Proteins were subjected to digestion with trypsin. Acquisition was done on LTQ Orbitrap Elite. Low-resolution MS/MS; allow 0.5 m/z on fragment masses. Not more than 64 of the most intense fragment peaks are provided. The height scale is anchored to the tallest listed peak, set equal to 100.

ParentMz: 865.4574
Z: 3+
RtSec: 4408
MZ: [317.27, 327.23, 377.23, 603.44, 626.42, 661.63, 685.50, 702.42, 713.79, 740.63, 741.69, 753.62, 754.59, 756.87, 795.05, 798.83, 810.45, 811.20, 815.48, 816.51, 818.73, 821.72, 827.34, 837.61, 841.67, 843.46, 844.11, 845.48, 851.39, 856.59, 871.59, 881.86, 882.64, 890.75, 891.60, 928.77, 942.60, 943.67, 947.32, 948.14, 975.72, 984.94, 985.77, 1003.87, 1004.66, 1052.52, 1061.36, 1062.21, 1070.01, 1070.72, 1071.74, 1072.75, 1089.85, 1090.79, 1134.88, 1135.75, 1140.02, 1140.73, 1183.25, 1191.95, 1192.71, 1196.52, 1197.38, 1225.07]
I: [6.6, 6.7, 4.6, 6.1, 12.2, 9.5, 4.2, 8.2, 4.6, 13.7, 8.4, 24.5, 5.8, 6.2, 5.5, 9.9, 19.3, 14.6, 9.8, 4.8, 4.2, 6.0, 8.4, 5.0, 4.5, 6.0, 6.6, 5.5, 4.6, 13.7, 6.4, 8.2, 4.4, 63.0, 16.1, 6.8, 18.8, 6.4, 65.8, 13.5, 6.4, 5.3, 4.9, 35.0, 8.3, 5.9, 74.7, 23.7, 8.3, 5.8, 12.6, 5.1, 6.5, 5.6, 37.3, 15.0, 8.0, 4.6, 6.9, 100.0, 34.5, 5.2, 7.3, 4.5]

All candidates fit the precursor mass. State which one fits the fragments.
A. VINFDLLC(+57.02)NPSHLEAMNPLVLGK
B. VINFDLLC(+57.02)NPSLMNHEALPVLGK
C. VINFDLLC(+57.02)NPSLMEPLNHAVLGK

(A)

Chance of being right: 99%
Identified fragments: 317.27 y3 | 626.42 y6 | 740.63 y7 | 871.59 y8 | 942.60 y9 | 1071.74 y10 | 661.63 y12(2+) | 810.45 y15(2+) | 890.75 y16(2+) | 947.32 y17(2+) | 1003.87 y18(2+) | 1061.36 y19(2+) | 1134.88 y20(2+) | 1191.95 y21(2+) | 327.23 b3 | 702.42 b6 | 815.48 b7 | 827.34 b14(2+) | 984.94 b17(2+) | 753.62 y14(2+) or b13-H2O(2+) | 741.69 y7+i | 816.51 b7+i | 943.67 y9+i | 1072.75 y10+i